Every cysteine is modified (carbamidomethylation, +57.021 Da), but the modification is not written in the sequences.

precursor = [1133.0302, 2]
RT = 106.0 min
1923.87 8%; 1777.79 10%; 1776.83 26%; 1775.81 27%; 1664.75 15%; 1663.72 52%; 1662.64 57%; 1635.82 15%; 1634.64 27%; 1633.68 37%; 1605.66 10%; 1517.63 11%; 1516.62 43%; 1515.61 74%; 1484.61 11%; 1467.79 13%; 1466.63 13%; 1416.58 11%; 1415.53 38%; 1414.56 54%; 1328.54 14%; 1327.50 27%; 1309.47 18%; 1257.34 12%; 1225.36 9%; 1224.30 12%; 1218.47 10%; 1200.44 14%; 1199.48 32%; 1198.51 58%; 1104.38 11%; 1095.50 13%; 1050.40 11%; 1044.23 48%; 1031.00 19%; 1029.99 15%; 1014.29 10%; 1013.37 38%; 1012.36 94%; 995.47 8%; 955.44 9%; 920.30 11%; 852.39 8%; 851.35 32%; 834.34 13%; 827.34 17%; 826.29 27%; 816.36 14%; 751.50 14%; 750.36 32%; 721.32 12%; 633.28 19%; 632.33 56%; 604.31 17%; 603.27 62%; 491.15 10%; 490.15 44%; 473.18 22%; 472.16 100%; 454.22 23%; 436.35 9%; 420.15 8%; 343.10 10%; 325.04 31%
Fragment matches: 420.15 -> y3 +KIC; 632.33 -> y5 +PD; 826.29 -> y7 +GH; 955.44 -> y8 +E; 1012.36 -> y9 +G; 1198.51 -> y11 +SV; 1327.50 -> y12 +E; 1414.56 -> y13 +S; 1515.61 -> y14 +T; 1662.64 -> y15 +F; 1775.81 -> y16 +L; 343.10 -> b3 +(ac)-AQT; 490.15 -> b4 +F; 603.27 -> b5 +L; 750.36 -> b6 +F; 851.35 -> b7 +T; 1633.68 -> b15; 1044.23 -> b19++; 1309.47 -> y12-H2O; 325.04 -> b3-H2O; 472.16 -> b4-H2O; 834.34 -> b7-NH3; 920.30 -> b8-H2O; 1050.40 -> b9-NH3; 1605.66 -> a15; 491.15 -> b4 isotope; 604.31 -> b5 isotope; 633.28 -> y5 isotope; 751.50 -> b6 isotope; 827.34 -> y7 isotope; 852.39 -> b7 isotope; 1013.37 -> y9 isotope; 1199.48 -> y11 isotope; 1328.54 -> y12 isotope; 1415.53 -> y13 isotope; 1516.62 -> y14 isotope; 1634.64 -> b15 isotope; 1663.72 -> y15 isotope; 1776.83 -> y16 isotope
Candidates:
1) (ac)-AQTFLFTSESVGEGHPDKIC: firm
Calculated mass: 2264.0419 Da
Precursor error: +1.7 ppm
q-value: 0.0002
Source protein: S-adenosylmethionine synthase (sam1, O60198)
Species: Schizosaccharomyces pombe
Neutral mass: 2264.046 Da
Order not shown by the fragments: A1-T3, S10-V11, G14-H15, P16-D17, K18-I19

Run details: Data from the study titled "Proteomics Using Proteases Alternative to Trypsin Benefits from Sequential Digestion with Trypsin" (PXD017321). Derived from Schizosaccharomyces pombe OY26. Experimental condition: strain: oy26; material: whole cell lysate; extract: in-gel digest with AspN. The proteins had been digested by Asp-N. Data were collected with CID fragmentation on LTQ Orbitrap Elite. Fragment masses are of low resolution, good to about 0.5 m/z.